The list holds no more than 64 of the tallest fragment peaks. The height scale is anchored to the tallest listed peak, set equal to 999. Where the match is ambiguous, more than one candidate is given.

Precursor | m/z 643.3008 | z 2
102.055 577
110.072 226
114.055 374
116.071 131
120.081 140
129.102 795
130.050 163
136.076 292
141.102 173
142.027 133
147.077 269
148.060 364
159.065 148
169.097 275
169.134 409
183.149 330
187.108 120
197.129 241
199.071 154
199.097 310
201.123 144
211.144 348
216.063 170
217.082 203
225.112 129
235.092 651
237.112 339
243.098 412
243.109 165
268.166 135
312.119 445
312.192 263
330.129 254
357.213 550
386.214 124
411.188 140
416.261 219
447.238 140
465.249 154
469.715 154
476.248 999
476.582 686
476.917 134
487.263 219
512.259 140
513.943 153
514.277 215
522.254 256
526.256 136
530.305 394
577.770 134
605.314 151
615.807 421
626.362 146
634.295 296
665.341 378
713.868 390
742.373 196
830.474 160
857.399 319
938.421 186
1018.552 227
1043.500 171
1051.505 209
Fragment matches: y1 +E (148.06); y2 +S (235.09); y5 +KEL (605.31); y6 +H (742.37); y7 +D (857.40); y9 +SV (1043.50); y9(2+) (522.25); b1 +(ac)-A (114.06); b2 +E (243.10); b3 +S (330.13); b8 (938.42); b8(2+) (469.72); b9 +L (1051.51); b9(2+) (526.26); y1-H2O (130.05); y2-H2O (217.08); y10-H2O(2+) (577.77); b3-H2O (312.12); b4-H2O (411.19); precursor-H2O(2+) (634.30); imm(E) (102.06); imm(H) (110.07)
Best candidate: (ac)-AESVDHKELSE
Match probability: 99%
PTMs: acetylation on the N-terminus | Elemental formula: C53H84N14O23 | Calculated monoisotopic mass: 1284.5834 Da | Error: +2.9 ppm | Explained intensity: 34% | Backbone bonds with an ion: 9 of 10 | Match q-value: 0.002 | Source protein: Nucleosome assembly protein 1-like 2 (Nap1l2, P51860) | Observed mass: 1284.587 Da

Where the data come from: Taxonomy: Mus musculus. Experimental condition: material: brain; strain: C57BL/KS; genotype: Lepr db/+; health: lean control; time: age 15 weeks. No protease was used to prepare these peptides. MS2 fragmentation method: HCD.